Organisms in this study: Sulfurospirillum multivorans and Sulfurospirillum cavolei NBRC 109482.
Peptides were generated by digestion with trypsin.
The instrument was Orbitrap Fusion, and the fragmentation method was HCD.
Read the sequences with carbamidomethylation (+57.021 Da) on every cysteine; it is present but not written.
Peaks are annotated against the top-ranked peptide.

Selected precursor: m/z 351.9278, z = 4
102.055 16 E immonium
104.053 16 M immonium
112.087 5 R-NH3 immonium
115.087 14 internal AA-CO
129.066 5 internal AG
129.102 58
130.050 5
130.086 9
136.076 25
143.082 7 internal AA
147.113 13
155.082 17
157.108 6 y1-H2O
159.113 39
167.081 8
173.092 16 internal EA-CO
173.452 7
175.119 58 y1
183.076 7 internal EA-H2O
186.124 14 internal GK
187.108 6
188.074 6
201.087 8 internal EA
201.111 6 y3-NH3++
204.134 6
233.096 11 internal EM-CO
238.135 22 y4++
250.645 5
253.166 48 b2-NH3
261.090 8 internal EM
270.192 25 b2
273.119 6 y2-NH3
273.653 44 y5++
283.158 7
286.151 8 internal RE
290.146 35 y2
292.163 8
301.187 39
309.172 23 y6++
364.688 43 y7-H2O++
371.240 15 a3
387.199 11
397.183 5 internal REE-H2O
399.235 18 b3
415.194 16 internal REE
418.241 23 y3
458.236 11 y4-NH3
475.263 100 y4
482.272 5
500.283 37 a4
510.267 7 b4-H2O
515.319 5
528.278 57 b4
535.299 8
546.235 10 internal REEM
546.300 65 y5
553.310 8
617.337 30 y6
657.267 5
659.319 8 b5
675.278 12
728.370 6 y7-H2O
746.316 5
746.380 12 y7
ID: LREEMEAAGKDR
How sure: firm
Competing matches: none found
Precursor mass error: -0.4 ppm; Bond coverage: 10 of 11; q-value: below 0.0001; Protein match: Fumarate reductase flavoprotein subunit (frdA, A0AA86AJI6); Protein positions: 623-634; Species: Sulfurospirillum multivorans; Precursor neutral mass: 1403.682 Da